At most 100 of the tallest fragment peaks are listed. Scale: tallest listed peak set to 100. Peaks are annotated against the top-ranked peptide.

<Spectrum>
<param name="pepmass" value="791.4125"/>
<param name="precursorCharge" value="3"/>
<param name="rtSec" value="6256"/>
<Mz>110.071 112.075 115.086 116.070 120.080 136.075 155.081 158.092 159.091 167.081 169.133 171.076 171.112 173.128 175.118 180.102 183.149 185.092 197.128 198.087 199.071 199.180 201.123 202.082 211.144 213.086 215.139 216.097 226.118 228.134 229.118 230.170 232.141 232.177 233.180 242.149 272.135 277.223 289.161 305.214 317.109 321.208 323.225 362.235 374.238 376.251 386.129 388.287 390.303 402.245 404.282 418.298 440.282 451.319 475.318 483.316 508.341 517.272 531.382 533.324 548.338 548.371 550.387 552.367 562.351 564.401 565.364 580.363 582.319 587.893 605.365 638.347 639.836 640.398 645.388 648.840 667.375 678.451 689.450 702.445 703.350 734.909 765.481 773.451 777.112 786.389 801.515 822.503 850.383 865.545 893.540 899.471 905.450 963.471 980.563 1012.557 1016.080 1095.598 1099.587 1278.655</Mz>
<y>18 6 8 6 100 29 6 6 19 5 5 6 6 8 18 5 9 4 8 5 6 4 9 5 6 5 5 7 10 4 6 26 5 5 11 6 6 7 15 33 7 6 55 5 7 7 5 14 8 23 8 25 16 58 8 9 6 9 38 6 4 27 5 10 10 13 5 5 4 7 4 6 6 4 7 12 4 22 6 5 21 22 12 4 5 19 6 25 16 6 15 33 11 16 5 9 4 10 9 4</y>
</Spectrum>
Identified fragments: y1+ 175.118, y2+ 232.141, y3+ 289.161, y4+ 402.245, y5+ 517.272, y6+ 703.350, y7+ 850.383, y8+ 963.471, b1+ 418.298, b2+ 531.382, b3+ 678.451, b4+ 765.481, b5+ 822.503, b6+ 893.540, b7+ 980.563, b8+ 1095.598, y1-NH3+ 158.092, y3-NH3+ 272.135, y7-CH4SO+ 786.389, y8-CH4SO+ 899.471, y9-CH4SO+ 1012.557, y10-CH4SO+ 1099.587, b10-H2O+ 1278.655, a1+ 390.303, a6+ 865.545, SGA-H2O internal 198.087, SGA internal 216.097, IGG internal 228.134, SDN internal 317.109, F immonium 120.080, W immonium 159.091, tag ion 305.214
Ranking:
1. [+304.2071]-LLFSGASDNSIIM[+15.9949]WDIGGR, 0.99
Calculated monoisotopic mass: 2371.2167 Da; Backbone bonds with an ion: 16 of 18; From protein: WD repeat and FYVE domain-containing protein 1 (WDFY1, Q8IWB7); Order not fixed by the main ion series: N9-I11

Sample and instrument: Species of origin: Homo sapiens. For digestion, trypsin was used. The instrument in this experiment was Orbitrap Exploris 480; ions were fragmented by HCD.